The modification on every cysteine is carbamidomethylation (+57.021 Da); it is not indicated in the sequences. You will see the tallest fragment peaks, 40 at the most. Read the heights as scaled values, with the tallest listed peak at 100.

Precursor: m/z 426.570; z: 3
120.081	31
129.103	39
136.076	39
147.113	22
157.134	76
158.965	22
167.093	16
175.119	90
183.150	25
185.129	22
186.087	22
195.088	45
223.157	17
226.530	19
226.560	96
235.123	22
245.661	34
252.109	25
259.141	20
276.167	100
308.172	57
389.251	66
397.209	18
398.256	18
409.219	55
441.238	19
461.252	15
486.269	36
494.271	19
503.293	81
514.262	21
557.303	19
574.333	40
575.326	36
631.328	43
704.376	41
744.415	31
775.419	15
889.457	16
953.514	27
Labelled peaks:
  175.119 y1 +R
  276.167 y2 +T
  389.251 y3 +I
  503.293 y4 +N
  574.333 y5 +A
  308.172 b3 +LGH
  575.326 b6 +PLG
  704.376 b7 +E
  775.419 b8 +A
  889.457 b9 +N
  259.141 y2-NH3
  486.269 y4-NH3
  557.303 y5-NH3
  953.514 y9-NH3
  167.093 internal GH-CO
  186.087 internal AN
  195.088 internal GH
  397.209 internal PLGE
Call: LGHPLGEANITR - 0.99
Share of listed intensity explained: 51%
Backbone bonds with an ion: 7 of 11
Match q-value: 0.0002
Neutral mass: 1276.688 Da
Order not shown by the fragments: L1-H3, P4-G6

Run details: Organism of origin: Fomitopsis pinicola. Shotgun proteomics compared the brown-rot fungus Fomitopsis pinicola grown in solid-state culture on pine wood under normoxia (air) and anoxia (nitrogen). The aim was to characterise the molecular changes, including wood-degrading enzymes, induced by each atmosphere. enzyme=trypsin. Analysis was carried out on Orbitrap Exploris 480.